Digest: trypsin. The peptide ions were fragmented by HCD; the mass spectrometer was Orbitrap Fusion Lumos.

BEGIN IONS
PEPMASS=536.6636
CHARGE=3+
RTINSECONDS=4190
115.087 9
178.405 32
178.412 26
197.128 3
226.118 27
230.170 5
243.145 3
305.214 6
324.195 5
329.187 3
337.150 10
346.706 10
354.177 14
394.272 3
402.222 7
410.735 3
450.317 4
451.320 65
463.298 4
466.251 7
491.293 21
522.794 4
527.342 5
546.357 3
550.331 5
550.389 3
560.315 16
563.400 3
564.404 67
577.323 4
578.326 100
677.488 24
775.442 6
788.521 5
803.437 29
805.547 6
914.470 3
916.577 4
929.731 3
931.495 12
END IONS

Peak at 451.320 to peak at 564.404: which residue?
A gap of 113.084 fits leucine or isoleucine (L/I), residue mass 113.084.

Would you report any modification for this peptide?
Yes, list a TMTpro tag on the N-terminus and a TMTpro tag on K8.

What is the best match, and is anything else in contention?
[+304.2071]-WSPQQLLK[+304.2071], confident

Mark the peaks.
226.118 -> int. PQ, 305.214 -> whole tag, 354.177 -> int. PQQ, 451.320 -> y(1), 463.298 -> a(1), 491.293 -> b(1), 550.331 -> a(2), 560.315 -> b(2)-18, 564.404 -> y(2), 578.326 -> b(2), 677.488 -> y(3), 775.442 -> a(4), 788.521 -> y(4)-17, 803.437 -> b(4), 805.547 -> y(4), 914.470 -> b(5)-17, 916.577 -> y(5)-17, 931.495 -> b(5)

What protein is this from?
eIF-2-alpha kinase GCN2 (EIF2AK4, Q9P2K8), residues 528 to 535.

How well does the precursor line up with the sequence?
By calculation the m/z is 536.6637, which means an error of -0.1 ppm.